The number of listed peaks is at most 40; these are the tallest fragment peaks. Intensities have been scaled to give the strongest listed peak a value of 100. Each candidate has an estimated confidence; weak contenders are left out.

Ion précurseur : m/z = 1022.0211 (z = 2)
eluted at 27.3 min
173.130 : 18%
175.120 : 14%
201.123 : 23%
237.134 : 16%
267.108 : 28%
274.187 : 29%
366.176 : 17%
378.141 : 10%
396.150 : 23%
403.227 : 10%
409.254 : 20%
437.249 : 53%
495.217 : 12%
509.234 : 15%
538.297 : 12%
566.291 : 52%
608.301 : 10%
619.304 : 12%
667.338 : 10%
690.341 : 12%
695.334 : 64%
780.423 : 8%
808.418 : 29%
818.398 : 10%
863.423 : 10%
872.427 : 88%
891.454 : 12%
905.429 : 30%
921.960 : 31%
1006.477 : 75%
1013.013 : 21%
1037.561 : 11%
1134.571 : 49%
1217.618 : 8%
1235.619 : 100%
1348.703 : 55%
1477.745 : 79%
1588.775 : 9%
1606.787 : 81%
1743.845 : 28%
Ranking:
* SIVHEEITKTSQASEEVR [firm, 99%]
Mods: none
Elemental formula: C85H143N25O33
Monoisotopic mass: 2042.0280 Da
Matched intensity: 99%
Bonds covered: 15 of 17
Protein: Titin (TTN, Q8WZ42)
Organism: Homo sapiens
Neutral mass: 2042.028 Da
Order not shown by the fragments: S1-I2, S14-E15
Ions assigned:
1235.619	y11
872.427	y15++
1606.787	y14
1477.745	y13
1006.477	y9
695.334	b6
1348.703	y12
437.249	b4
566.291	b5
1134.571	y10
921.960	y16++
905.429	y8
274.187	y2
808.418	b7
1743.845	y15
267.108	internal-HE
201.123	b2
396.150	internal-HEE
1013.013	prec-H2O++
409.254	a4
173.130	a2
366.176	internal-VHE
237.134	internal-VH
509.234	internal-HEEI
175.120	y1
495.217	internal-VHEE
891.454	b8-H2O
619.304	y5
538.297	a5
690.341	y6
1037.561	b9
818.398	y7
667.338	a6
378.141	internal-HEE-H2O
403.227	y3
863.423	y15-H2O++
1588.775	y14-H2O
780.423	a7
1217.618	y11-H2O

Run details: Sample from Homo sapiens. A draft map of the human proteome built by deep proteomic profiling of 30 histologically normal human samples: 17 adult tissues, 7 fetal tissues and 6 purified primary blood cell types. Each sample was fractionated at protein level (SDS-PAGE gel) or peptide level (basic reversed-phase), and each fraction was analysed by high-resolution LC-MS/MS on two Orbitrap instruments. Sample conditions: clinical group: histologically normal; time: fetal; material: heart; extract: basic reversed-phase peptide fractionation; method: basic reversed-phase fractionation, LTQ Orbitrap Elite; fraction: 12. The peptides result from digestion with trypsin. Fragmentation used: HCD.